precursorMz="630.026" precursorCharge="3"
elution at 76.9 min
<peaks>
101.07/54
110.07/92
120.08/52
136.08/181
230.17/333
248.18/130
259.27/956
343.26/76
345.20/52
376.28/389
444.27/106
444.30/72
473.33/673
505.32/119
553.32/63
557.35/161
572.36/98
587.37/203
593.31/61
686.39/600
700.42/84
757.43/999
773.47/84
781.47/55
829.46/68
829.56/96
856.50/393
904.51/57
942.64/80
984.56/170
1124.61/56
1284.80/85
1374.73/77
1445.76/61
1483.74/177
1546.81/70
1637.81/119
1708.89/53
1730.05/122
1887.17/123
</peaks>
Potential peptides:
- [+229.1629]-DVLEAVQMSVNPK[+229.1629]	confident, 99%
Formula: C77[13C]8H144N18[15N]2O25S
Theoretical neutral mass: 1887.0541 Da
Explained intensity: 57%
Cleavages seen: 11 of 12
Protein match: Flotillin-like protein FloA (floA, P54466)
Location: 119-131
Species: Bacillus subtilis
Order not shown by the fragments: S9-V10
Peak identities: imm(Q) 101.07; intact tag 230.17; b(1) 345.20; y(1) 376.28; b(2) 444.27; y(2) 473.33; b(3) 557.35; y(3) 587.37; b(4) 686.39; b(5) 757.43; y(5) 773.47; b(6) 856.50; y(6) 904.51; b(7) 984.56

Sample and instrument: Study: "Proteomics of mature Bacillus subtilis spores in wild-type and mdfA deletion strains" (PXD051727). Sample origin: Bacillus subtilis PY79. Sample conditions: strain: PY79; material: mature spores; extract: high pH reversed-phase peptide fraction; fraction: 5. Digestion was done with trypsin. The instrument in this experiment was Orbitrap Fusion.